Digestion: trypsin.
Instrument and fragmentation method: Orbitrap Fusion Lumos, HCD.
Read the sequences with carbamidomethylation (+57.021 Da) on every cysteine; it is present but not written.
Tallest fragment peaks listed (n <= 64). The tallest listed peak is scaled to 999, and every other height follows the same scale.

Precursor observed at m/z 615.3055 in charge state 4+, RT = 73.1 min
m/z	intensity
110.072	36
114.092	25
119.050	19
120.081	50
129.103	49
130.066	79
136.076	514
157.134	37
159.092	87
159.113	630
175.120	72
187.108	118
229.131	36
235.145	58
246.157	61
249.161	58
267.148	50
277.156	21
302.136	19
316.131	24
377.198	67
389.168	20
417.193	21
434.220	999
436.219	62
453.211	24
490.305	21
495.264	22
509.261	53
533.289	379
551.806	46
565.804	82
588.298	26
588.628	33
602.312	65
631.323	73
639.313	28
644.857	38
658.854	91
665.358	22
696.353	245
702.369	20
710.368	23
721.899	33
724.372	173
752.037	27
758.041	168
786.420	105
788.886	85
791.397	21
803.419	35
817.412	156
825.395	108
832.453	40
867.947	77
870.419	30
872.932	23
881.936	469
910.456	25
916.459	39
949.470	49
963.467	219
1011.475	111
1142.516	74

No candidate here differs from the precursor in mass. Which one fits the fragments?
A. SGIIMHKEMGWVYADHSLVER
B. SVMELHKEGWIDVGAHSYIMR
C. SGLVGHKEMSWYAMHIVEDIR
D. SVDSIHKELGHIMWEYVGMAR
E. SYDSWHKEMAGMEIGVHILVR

SVDSIHKELGHIMWEYVGMAR, choice D. In terms of matched b and y ions, the counts are 2 for A, 7 for B, 1 for C, 23 for D and 2 for E.

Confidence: 99%
Annotation: 175.120 y1, 246.157 y2, 377.198 y3, 434.220 y4, 533.289 y5, 267.148 y5++, 696.353 y6, 825.395 y7, 1011.475 y8, 1142.516 y9, 910.456 y15++, 758.041 y19+++, 187.108 b2, 302.136 b3, 389.168 b4, 639.313 b6, 602.312 b11++, 658.854 b12++, 724.372 b13++, 817.412 b14++, 881.936 b15++, 588.298 b15+++, 963.467 b16++, 229.131 y2-NH3, 417.193 y4-NH3, 872.932 b15-H2O++, 159.113 a2, 316.131 internal WE, 453.211 internal DSIH, 110.072 imm(H), 136.076 imm(Y), 159.092 imm(W), 588.628 b15+++ isotope